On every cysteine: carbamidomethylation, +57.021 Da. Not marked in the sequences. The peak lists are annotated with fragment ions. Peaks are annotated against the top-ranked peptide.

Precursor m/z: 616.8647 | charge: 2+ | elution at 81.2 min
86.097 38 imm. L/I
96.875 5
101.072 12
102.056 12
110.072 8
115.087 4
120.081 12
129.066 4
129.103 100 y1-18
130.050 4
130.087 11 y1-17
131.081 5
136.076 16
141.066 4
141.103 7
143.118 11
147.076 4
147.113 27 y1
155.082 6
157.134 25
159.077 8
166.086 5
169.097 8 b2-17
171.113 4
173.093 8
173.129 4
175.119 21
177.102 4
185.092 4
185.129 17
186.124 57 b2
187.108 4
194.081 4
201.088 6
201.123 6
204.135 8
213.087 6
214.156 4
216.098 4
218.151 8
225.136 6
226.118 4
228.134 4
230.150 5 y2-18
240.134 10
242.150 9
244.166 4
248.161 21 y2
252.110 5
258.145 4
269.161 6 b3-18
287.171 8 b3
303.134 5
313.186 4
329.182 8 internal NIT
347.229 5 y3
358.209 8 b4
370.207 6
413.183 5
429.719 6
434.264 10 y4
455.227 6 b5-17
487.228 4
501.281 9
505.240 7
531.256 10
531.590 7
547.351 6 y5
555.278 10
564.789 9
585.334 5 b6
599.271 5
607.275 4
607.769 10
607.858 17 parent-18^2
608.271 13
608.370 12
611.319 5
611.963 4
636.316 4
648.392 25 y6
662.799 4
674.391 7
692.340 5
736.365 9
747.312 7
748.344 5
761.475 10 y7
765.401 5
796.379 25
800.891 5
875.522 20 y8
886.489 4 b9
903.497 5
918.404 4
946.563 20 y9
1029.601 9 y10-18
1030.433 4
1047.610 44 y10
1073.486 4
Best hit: GKTANITLSVTK, probability 0.99
Matched intensity: 47%; Precursor neutral mass: 1231.715 Da; Residues the ladder does not order: G1-K2

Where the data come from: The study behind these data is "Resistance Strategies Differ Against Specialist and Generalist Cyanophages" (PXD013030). Sample conditions: organism: Synechococcus; treatment: cyanophage infection. Digest: trypsin. Spectra were recorded on Q Exactive using HCD fragmentation.